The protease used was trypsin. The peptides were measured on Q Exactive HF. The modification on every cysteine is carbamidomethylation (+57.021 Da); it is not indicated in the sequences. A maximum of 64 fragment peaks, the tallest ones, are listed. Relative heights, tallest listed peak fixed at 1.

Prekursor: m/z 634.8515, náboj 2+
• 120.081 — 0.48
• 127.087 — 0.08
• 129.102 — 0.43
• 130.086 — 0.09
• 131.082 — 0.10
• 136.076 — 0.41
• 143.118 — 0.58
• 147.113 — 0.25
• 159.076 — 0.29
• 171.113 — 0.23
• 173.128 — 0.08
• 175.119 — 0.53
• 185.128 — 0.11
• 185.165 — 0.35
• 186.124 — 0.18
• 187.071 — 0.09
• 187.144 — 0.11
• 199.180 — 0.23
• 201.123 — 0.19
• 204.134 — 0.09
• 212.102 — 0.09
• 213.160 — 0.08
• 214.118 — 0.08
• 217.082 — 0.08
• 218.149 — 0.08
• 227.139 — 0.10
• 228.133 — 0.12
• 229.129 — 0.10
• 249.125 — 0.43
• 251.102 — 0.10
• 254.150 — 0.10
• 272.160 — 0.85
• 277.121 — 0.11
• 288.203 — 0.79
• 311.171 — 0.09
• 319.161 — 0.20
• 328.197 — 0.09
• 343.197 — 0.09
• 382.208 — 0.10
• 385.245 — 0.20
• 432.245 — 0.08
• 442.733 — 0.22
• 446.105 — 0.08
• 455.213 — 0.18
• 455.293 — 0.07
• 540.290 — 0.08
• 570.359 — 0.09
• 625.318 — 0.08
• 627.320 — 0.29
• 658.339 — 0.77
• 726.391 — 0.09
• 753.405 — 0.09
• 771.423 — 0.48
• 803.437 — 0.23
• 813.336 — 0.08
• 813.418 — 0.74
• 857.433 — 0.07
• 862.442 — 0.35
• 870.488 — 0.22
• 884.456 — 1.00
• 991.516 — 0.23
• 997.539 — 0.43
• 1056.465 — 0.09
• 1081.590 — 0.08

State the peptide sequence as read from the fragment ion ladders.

The precursor is at m/z 634.8515, its charge is 2+, and its neutral mass is 1267.688 Da.

From the C-terminus, the y series, with water plus one proton (19.018) as its origin:
y1 175.119: +156.101 = R
y2 288.203: +113.084 = L/I
y4 540.290: +252.087 = a gap (could be D + H, in either order)
y5 627.320: +87.030 = S
y6 726.391: +99.071 = V
y7 813.418: +87.027 = S
y8 884.456: +71.038 = A
y9 997.539: +113.083 = L/I
Intact peptide (MH+) less the final y ion: 271.16 = an unread stretch

b series | from N-terminus | start H+ (1.007):
b2 159.076: +158.069 = a gap (could be A + S, or G + T, in either order)
b3 272.160: +113.084 = L/I
b4 385.245: +113.085 = L/I

Putting the steps together: {158.069}LLASVS{252.087}LR. This is not a full sequence. I and L are not distinguished.

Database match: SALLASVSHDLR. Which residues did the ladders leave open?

- SA: calculated 158.069, observed 158.069
- HD: calculated 252.086, observed 252.087
Calculated mass 1267.688 Da; observed 1267.688 Da.

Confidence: firm
Fragment matches:
| m/z | ion |
|---|---|
| 175.12 | y1 |
| 288.20 | y2 |
| 540.29 | y4 |
| 627.32 | y5 |
| 726.39 | y6 |
| 813.42 | y7 |
| 884.46 | y8 |
| 442.73 | y8^2 |
| 997.54 | y9 |
| 159.08 | b2 |
| 272.16 | b3 |
| 385.25 | b4 |
| 254.15 | b3-H2O |
| 131.08 | a2 |